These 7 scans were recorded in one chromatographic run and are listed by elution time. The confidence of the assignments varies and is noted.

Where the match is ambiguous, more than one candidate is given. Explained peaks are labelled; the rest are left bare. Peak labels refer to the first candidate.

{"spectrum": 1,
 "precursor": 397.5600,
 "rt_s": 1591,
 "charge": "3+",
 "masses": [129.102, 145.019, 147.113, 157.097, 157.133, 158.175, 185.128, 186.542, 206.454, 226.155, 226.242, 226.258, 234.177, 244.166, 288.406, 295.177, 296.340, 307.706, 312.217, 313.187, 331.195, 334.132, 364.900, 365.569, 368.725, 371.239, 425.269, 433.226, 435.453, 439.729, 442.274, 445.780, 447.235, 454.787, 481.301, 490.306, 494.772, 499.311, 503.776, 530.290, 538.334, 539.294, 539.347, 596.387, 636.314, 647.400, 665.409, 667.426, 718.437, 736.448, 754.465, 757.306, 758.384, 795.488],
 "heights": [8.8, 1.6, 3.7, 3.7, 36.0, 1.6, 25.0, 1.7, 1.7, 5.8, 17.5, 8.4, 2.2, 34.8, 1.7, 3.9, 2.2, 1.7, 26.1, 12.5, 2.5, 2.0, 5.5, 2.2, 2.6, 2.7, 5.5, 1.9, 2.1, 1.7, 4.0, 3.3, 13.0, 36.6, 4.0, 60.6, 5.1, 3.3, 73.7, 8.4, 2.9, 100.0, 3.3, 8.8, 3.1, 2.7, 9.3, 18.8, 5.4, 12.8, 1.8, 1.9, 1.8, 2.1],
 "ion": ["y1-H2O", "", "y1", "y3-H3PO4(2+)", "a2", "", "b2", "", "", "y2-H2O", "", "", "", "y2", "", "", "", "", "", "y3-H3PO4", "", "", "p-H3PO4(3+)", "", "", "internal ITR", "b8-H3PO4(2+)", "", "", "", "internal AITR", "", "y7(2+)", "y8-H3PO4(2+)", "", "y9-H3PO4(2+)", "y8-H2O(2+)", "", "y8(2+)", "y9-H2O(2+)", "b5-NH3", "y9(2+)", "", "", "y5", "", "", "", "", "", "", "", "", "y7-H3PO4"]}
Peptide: IAITRPKS[Phospho]PK
Chance of being right: 98%
Alternatives: none close
Bond coverage: 6 of 9
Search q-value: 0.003

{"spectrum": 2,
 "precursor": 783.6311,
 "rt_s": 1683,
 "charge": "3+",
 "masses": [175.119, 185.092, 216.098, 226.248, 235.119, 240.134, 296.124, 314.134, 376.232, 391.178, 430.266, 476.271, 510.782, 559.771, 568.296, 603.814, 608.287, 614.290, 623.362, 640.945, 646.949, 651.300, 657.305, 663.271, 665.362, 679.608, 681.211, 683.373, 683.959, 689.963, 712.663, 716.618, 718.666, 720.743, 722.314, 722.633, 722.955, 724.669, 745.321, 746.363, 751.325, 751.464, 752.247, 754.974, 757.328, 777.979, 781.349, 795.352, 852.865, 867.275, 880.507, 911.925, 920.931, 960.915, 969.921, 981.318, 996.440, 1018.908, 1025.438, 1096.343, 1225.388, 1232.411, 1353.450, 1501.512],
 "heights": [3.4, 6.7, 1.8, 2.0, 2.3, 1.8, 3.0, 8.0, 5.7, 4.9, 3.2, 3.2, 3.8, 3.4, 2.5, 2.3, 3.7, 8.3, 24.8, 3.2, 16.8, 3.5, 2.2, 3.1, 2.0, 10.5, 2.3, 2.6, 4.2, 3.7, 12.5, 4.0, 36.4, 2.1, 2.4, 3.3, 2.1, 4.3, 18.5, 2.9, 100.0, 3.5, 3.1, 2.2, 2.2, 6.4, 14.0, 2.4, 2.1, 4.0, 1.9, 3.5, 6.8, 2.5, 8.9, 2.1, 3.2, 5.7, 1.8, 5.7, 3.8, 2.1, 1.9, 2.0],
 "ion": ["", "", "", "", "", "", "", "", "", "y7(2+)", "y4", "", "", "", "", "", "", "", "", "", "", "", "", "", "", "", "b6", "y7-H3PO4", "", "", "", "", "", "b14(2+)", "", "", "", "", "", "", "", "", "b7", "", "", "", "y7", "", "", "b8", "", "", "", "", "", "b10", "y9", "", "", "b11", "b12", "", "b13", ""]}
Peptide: [Gln->pyro-Glu]-QDHSDDADGGDEQSQPSS[Phospho]PSVK
Chance of being right: 75%
Alternatives: [Gln->pyro-Glu]-QDHSDDADGGDEQSQPS[Phospho]SPSVK, 10%

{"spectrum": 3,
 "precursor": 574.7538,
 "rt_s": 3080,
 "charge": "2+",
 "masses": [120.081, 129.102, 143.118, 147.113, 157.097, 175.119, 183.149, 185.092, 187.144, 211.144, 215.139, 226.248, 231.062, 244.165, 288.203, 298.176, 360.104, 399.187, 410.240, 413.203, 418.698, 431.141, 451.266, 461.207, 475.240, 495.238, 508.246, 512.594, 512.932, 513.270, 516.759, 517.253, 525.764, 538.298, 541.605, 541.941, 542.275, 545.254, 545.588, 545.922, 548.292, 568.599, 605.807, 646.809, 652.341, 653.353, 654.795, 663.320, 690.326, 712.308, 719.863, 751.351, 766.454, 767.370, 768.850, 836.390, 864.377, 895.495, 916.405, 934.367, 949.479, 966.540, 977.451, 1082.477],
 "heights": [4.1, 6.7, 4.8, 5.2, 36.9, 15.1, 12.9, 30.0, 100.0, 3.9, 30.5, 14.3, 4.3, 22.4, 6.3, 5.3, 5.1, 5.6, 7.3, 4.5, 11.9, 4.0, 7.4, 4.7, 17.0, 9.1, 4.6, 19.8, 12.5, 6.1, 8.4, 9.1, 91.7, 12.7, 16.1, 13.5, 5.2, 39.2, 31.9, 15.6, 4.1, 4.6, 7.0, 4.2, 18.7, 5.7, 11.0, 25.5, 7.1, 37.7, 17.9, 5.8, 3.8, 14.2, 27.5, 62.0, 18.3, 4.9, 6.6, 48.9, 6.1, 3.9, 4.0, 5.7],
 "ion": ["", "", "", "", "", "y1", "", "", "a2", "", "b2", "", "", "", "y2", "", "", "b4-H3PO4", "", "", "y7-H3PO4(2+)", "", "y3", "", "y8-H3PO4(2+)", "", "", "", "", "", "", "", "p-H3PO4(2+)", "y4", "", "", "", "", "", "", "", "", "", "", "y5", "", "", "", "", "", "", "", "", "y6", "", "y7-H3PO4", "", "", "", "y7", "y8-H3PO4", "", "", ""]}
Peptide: TLS[Phospho]DNSYLR
Chance of being right: 99%
Alternatives: none close
Bond coverage: 7 of 8
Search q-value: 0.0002

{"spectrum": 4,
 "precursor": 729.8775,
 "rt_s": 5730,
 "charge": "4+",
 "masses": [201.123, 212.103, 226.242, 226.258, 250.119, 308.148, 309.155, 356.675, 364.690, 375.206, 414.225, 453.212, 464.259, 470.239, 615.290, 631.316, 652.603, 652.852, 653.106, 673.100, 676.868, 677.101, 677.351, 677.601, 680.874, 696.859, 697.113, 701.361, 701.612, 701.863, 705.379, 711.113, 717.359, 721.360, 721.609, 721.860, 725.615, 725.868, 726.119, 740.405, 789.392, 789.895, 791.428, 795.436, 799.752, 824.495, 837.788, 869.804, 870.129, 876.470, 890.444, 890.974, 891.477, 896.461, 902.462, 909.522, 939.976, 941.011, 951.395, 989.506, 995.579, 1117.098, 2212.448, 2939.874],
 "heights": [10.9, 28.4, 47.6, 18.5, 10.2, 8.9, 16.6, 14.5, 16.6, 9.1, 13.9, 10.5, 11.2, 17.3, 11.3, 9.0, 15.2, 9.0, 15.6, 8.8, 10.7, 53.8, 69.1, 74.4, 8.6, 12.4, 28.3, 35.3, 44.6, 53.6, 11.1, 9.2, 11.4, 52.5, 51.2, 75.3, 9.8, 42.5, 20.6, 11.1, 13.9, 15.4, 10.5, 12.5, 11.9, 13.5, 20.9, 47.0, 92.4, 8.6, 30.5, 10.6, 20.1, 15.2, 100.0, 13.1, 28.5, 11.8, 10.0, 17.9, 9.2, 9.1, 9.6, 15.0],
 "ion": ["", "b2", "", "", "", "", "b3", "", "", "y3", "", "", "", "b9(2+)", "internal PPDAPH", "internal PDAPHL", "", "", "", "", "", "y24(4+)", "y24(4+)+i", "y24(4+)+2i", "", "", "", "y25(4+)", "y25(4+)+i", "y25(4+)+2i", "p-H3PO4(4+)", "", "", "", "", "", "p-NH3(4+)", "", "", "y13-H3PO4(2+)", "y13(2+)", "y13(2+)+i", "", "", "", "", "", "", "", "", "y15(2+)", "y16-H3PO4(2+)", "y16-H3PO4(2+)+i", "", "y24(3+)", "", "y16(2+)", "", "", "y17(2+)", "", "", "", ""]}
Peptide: NPPPDAPHLVVTTPDIESLRPKS[Phospho]PMK
Chance of being right: 70%
Alternatives: NPPPDAPHLVVTTPDIES[Phospho]LRPKSPMK, 15%

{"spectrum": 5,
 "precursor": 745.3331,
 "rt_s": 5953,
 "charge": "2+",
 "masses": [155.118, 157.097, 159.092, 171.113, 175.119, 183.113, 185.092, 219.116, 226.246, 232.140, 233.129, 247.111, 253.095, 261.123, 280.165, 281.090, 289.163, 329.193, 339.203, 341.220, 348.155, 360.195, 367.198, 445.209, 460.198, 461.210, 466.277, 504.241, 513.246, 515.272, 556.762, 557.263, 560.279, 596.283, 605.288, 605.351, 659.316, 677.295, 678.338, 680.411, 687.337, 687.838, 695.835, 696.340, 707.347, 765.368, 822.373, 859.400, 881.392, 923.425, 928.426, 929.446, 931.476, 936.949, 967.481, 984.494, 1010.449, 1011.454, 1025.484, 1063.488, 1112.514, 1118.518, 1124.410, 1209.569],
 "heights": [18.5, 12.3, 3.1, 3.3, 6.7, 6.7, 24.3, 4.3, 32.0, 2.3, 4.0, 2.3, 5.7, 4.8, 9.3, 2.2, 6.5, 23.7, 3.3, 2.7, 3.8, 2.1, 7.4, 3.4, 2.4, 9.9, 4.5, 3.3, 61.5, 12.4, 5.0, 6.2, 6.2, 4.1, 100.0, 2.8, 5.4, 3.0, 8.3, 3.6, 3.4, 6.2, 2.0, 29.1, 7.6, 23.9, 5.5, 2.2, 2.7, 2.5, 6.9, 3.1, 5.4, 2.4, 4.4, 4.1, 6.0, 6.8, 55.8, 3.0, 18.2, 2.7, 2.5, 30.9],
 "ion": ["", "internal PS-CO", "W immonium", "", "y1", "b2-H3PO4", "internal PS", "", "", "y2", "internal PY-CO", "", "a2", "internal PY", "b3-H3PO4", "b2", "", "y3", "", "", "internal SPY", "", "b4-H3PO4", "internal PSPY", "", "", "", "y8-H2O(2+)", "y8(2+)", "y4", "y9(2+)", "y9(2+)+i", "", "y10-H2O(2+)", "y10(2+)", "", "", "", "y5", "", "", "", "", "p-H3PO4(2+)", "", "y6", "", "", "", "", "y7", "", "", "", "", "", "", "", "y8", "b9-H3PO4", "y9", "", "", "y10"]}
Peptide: S[Phospho]IPSPYSYWPGR
Chance of being right: 99%
Alternatives: none close
Bond coverage: 10 of 11
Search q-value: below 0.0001

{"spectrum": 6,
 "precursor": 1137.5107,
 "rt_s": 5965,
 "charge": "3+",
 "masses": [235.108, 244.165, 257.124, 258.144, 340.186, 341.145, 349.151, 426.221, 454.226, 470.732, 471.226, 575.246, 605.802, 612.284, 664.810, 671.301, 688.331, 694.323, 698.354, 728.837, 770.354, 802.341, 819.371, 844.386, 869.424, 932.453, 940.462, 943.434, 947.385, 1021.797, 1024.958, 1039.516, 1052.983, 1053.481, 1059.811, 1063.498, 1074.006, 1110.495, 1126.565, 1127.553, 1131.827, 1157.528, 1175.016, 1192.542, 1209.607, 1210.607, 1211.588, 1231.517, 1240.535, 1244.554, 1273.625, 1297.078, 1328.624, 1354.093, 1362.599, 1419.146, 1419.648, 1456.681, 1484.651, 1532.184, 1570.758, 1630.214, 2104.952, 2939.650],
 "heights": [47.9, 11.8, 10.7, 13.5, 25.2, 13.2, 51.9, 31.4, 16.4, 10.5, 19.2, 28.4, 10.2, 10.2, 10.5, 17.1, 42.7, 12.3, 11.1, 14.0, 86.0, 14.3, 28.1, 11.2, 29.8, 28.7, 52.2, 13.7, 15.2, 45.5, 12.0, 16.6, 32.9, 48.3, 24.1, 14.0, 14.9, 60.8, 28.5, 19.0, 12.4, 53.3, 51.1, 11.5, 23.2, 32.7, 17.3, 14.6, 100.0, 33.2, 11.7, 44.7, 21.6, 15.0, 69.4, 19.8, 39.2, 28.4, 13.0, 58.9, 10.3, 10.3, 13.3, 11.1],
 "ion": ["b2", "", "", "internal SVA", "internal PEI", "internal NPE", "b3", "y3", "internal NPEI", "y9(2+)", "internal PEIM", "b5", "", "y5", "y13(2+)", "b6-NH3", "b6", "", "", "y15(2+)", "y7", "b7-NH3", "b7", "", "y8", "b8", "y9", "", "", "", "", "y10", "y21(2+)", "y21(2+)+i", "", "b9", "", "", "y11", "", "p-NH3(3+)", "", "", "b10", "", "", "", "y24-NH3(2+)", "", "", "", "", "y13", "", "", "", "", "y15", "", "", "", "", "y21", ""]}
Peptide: YANPEIMIMENGYGEELGASDSVAVGTADHNR
Chance of being right: 99%
Alternatives: none close
Bond coverage: 18 of 31
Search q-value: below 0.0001

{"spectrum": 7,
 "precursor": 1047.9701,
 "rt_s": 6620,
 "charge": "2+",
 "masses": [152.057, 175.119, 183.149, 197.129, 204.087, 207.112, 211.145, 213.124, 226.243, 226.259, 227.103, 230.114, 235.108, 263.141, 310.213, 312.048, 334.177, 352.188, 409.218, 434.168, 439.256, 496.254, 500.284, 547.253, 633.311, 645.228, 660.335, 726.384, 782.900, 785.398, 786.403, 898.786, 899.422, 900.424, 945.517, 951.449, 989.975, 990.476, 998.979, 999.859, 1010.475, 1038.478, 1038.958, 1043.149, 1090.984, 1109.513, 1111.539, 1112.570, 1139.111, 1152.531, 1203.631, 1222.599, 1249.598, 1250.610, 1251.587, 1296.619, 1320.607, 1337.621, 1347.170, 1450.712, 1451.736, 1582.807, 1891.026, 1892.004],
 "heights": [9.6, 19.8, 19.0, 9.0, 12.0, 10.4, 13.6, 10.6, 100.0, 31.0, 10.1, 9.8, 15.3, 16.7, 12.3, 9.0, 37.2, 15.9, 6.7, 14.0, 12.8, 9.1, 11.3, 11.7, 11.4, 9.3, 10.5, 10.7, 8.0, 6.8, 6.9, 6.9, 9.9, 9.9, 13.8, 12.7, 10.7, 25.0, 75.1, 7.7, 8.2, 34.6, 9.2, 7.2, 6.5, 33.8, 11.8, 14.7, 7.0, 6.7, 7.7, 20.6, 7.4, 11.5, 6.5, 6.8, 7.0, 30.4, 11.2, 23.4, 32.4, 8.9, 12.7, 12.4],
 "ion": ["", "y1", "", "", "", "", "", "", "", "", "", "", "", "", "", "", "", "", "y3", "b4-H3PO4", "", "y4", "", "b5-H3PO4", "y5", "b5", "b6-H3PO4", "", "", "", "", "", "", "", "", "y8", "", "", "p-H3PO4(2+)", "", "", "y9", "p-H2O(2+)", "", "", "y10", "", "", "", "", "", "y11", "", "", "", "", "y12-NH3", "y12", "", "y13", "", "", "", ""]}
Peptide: S[Phospho]YSNLLDLASGNFHSFSR
Chance of being right: 75%
Alternatives: SYS[Phospho]NLLDLASGNFHSFSR, 25%
Species: Arabidopsis thaliana

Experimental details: Sample from Arabidopsis thaliana. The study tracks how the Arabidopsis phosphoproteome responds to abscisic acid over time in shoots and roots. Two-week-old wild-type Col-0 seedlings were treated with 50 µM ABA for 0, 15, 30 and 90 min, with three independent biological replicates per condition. The sample: strain: Col-0; genotype: wild type; material: root; treatment: abscisic acid (ABA); dose: 50 µM; time: 0 min; extract: phosphopeptide enrichment (HAMMOC). Digestion of the proteins employed trypsin. Instrument and fragmentation method: Q Exactive, HCD.